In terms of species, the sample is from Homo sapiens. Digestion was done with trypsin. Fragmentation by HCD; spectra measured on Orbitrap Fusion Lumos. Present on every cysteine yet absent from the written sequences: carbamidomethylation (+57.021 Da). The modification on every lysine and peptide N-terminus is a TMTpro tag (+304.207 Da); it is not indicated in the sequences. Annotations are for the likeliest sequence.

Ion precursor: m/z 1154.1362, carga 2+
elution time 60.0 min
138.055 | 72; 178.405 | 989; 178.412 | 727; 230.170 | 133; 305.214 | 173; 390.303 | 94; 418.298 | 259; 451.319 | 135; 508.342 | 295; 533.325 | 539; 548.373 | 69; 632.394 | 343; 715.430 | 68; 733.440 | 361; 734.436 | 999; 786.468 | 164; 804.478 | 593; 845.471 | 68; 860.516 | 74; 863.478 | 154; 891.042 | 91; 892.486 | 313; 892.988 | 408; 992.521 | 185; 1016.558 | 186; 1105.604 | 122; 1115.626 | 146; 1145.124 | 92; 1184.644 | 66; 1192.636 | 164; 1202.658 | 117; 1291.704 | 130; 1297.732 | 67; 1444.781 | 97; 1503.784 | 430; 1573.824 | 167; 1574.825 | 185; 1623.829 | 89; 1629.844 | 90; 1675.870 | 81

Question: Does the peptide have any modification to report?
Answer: No, none.

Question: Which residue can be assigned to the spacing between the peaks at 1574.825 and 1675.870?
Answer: Gap of 101.045 observed, consistent with residue mass 101.048 for threonine (T).

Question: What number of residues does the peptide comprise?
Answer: It contains 16 residues.

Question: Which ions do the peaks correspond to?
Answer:
- y1 +K, 451.32
- y2 +G, 508.34
- y4 +PE, 734.44
- y5 +E, 863.48
- y6 +E, 992.52
- y7 +I, 1105.60
- y8 +S, 1192.64
- y9 +V, 1291.70
- y11 +PD, 1503.78
- y12 +A, 1574.83
- y13 +T, 1675.87
- b1 +I, 418.30
- b2 +D, 533.33
- b3 +V, 632.39
- b4 +T, 733.44
- b5 +A, 804.48
- b7 +PD, 1016.56
- b8 +V, 1115.63
- b9 +S, 1202.66
- b11 +IE, 1444.78
- b12 +E, 1573.82
- y5-H2O, 845.47
- b4-H2O, 715.43
- b5-H2O, 786.47
- b9-H2O, 1184.64
- b10-H2O, 1297.73
- a1, 390.30
- prec-H2O^2+, 1145.12
- whole tag, 305.21

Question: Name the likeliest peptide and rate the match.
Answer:
1. IDVTAPDVSIEEPEGK: 0.99

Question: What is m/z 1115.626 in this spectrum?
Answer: m/z 1115.626 is assigned as b8, that is, the first 8 residues (IDVTAPDV), charge 1+.